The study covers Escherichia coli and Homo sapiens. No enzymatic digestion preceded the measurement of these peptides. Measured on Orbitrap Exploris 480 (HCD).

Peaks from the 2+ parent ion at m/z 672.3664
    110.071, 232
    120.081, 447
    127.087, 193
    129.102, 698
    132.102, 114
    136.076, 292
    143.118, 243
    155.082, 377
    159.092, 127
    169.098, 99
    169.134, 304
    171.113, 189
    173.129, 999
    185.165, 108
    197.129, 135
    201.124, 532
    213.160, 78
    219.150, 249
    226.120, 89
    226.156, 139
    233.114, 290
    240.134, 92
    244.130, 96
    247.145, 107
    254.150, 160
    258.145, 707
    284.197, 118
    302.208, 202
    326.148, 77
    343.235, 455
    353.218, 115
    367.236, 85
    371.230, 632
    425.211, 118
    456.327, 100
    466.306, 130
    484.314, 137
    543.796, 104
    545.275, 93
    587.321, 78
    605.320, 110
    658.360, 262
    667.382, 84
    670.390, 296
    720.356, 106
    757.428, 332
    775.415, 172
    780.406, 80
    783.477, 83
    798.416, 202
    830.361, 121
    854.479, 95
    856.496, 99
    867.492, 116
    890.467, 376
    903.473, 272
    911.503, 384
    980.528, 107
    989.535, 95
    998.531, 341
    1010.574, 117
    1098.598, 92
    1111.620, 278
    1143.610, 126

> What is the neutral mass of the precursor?
By the relation M = (m/z − 1.00728) × 2, M is 1342.718 Da.

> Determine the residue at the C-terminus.
Aspartate (D).

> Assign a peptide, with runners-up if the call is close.
- SLGPVGLDKMLVD (confident, 99%)

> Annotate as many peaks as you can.
a2 = 173.129 | b2 = 201.124 | y2 = 233.114 | b3-18 = 240.134 | GPV internal = 254.150 | b3 = 258.145 | LGPV internal = 367.236 | y10^2 = 543.796 | y5-18 = 587.321 | y6 = 720.356 | b9 = 867.492 | y8 = 890.467 | b10-18 = 980.528 | y9 = 989.535 | b10 = 998.531 | b11 = 1111.620 | y11 = 1143.610

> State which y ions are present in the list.
y2, y6, y8, y9, y10 and y11.

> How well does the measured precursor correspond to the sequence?
Theoretical m/z 672.3656; mass error +1.2 ppm.

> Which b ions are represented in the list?
b2, b3, b9, b10 and b11.